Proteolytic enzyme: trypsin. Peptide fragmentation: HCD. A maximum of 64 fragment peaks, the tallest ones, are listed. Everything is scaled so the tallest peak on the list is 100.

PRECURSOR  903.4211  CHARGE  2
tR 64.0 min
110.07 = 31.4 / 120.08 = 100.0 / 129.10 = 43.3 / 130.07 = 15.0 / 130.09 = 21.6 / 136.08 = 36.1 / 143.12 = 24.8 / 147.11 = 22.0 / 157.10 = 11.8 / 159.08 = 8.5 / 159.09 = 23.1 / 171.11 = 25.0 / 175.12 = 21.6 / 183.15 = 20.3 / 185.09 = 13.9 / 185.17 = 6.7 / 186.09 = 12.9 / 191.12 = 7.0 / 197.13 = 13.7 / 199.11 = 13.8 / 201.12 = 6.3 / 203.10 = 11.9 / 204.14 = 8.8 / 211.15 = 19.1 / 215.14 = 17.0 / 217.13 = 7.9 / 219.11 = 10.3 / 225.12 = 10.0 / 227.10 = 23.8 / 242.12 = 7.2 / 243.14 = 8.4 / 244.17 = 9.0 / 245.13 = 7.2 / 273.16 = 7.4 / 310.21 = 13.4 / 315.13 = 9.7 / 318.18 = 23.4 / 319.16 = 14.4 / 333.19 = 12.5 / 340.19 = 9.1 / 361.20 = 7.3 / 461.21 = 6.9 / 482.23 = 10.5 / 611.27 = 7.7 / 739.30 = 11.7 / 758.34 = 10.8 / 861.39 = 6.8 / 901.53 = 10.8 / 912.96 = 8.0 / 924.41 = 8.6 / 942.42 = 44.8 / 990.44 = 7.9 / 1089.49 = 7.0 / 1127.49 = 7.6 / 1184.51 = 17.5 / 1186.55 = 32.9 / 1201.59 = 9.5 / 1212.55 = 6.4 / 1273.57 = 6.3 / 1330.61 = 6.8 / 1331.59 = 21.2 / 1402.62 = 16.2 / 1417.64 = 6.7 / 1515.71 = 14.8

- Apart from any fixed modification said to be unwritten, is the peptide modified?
  No, none.

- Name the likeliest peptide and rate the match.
  AVFASGSPFPSFEYDGK (confidence 0.99)

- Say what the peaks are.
  y1+ 147.11 | y2+ 204.14 | y3+ 319.16 | y4+ 482.23 | y5+ 611.27 | y6+ 758.34 | y8+ 942.42 | y9+ 1089.49 | y10+ 1186.55 | y11+ 1273.57 | y13+ 1417.64 | b2+ 171.11 | b3+ 318.18 | y1-H2O+ 129.10 | y1-NH3+ 130.09 | y8-H2O+ 924.41 | a2+ 143.12 | internal SP-CO 157.10 | internal AS 159.08 | internal SP 185.09 | internal FA-CO 191.12 | internal PF-CO 217.13 | internal FA 219.11 | internal GSP 242.12 | internal PF 245.13 | internal PSFEYD 739.30 | imm. F 120.08 | imm. Y 136.08

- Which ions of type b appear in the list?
  b2 and b3.

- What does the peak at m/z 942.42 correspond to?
  That's y8+ at m/z 942.42, in other words the last 8 residues (PSFEYDGK), charge 1+.

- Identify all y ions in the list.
  y1, y2, y3, y4, y5, y6, y8, y9, y10, y11 and y13.

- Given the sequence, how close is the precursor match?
  By calculation the m/z is 903.4227, which means an error of -1.8 ppm.